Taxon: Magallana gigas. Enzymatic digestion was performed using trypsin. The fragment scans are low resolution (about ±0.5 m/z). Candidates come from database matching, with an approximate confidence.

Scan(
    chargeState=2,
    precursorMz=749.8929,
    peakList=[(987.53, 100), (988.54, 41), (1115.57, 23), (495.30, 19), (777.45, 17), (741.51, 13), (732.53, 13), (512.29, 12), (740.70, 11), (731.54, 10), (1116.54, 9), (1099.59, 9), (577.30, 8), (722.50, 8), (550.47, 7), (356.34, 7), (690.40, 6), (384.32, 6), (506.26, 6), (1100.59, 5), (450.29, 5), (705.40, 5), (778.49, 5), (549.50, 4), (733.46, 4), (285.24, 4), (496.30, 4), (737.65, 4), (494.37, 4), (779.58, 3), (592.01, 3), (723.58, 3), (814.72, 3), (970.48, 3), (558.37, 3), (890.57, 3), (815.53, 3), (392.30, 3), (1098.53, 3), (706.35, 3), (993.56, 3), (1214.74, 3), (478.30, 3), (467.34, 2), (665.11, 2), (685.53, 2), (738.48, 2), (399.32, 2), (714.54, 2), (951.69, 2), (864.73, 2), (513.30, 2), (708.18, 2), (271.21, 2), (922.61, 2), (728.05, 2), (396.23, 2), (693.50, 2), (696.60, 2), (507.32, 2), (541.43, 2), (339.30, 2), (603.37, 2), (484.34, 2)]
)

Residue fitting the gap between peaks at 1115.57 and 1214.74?
The step is 99.17; valine (V) has residue mass 99.07 and matches it.

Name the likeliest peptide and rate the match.
IGNVQPISLANGC[Carbamidomethyl]R (confident, 99%)

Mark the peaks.
987.53  y9
988.54  y9 13C
1115.57  y10
495.30  b5-NH3
777.45  y7
512.29  b5
740.70  prec-H2O 2+
1116.54  y10 13C
577.30  y5
722.50  b7
356.34  a4
690.40  y6
384.32  b4
506.26  y4
705.40  b7-NH3
778.49  y7 13C
285.24  b3
496.30  b5-NH3 13C
723.58  b7 13C
970.48  y9-NH3
558.37  y10 2+
890.57  y8
392.30  y3
1098.53  y10-NH3
706.35  b7-NH3 13C
993.56  b10
1214.74  y11
513.30  b5 13C
922.61  b9
507.32  y4 13C
484.34  a5

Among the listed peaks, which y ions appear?
y3, y4, y5, y6, y7, y8, y9, y10 and y11.